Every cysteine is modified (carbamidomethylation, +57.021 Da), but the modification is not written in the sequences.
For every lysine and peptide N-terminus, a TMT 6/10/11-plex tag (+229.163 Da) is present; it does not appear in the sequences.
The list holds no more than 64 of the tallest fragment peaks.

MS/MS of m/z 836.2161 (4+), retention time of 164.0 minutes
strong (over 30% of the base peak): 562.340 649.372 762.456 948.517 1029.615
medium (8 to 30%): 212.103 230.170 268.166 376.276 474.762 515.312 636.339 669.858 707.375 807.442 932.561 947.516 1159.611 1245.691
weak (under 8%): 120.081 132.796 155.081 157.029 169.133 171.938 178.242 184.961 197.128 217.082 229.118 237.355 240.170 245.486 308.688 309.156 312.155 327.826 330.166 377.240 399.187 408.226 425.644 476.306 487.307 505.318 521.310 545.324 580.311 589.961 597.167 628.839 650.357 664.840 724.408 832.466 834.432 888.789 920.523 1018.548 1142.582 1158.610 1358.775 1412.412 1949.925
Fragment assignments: 376.276 (y1), 505.318 (y2), 562.340 (y3), 649.372 (y4), 762.456 (y5), 932.561 (y7), 1029.615 (y8), 515.312 (y8^2+), 1245.691 (y10), 1358.775 (y11), 377.240 (b1), 476.306 (b2), 636.339 (b3), 707.375 (b4), 948.517 (b6), 1159.611 (b8), 487.307 (y2-H2O), 1142.582 (b8-NH3), 920.523 (a6), 155.081 (int(PG)), 169.133 (int(PV-CO)), 197.128 (int(PV)), 212.103 (int(PN)), 217.082 (int(ES)), 229.118 (int(ID)), 268.166 (int(PGI)), 309.156 (int(PNP)), 312.155 (int(LES-H2O)), 330.166 (int(LES)), 408.226 (int(PNPV)), 521.310 (int(PNPVL)), 120.081 (immonium F), 230.170 (cleaved tag)
Proposed sequence: FVCAQLPNPVLESISVIDTPGILSGEK
Conf.: high, 99%
Molecular formula: C145[13C]8H251N33[15N]2O45S; Mass error: -0.2 ppm; Backbone bonds with an ion: 15 of 26; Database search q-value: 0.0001; From protein: EH domain containing 3 (EHD3, A0ABI7WSP7); Protein positions: 136-162; Taxon: Felis catus

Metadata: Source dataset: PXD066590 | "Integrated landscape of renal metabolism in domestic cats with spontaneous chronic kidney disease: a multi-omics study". The sample comes from Felis catus. The proteins underwent trypsin digestion. Spectrometer: Orbitrap Fusion Lumos.